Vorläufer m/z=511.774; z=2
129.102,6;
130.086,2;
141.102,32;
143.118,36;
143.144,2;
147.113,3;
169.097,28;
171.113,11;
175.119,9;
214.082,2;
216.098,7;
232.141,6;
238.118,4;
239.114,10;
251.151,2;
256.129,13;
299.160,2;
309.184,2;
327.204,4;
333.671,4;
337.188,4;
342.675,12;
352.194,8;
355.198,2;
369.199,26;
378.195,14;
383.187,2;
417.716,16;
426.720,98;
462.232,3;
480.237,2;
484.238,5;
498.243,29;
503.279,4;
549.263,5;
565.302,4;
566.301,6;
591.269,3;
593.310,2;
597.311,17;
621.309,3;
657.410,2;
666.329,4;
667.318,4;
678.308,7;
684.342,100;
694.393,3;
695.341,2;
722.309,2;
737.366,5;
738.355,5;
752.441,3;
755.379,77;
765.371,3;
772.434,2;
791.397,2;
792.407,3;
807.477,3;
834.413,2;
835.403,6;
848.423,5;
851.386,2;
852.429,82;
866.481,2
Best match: AVPASVEHGR
Est. probability: 99%
Formula: C43H71N15O14; Theoretical neutral mass: 1021.5305 Da; Matched intensity: 85%; Precursor neutral mass: 1021.533 Da; Order not shown by the fragments: A1-V2
Fragment assignments:
- y6, 684.342
- y8++, 426.720
- y8, 852.429
- y7, 755.379
- a2, 143.118
- int(PA-CO), 141.102
- y4, 498.243
- int(PA), 169.097
- y3, 369.199
- y5, 597.311
- y8-H2O++, 417.716
- y7++, 378.195
- int(PAS), 256.129
- y6++, 342.675
- b2, 171.113
- y1, 175.119
- y2, 232.141
- y8-NH3, 835.403
- b9, 848.423
- y7-H2O, 737.366
- y7-NH3, 738.355
- int(PASVE), 484.238
- y6-H2O++, 333.671
- int(PAS-H2O), 238.118
- y6-NH3, 667.318
- y6-H2O, 666.329
- y4-H2O, 480.237
- y5++, 299.160
- int(VPAS), 355.198

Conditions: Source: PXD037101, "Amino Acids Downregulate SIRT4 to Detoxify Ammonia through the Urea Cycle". The sample was obtained from Mus musculus. Conditions of this sample: material: liver; extract: carbamyl-lysine peptide immunoenrichment. The proteins had been digested by trypsin. Instrument = Orbitrap Fusion Lumos; fragmentation = HCD.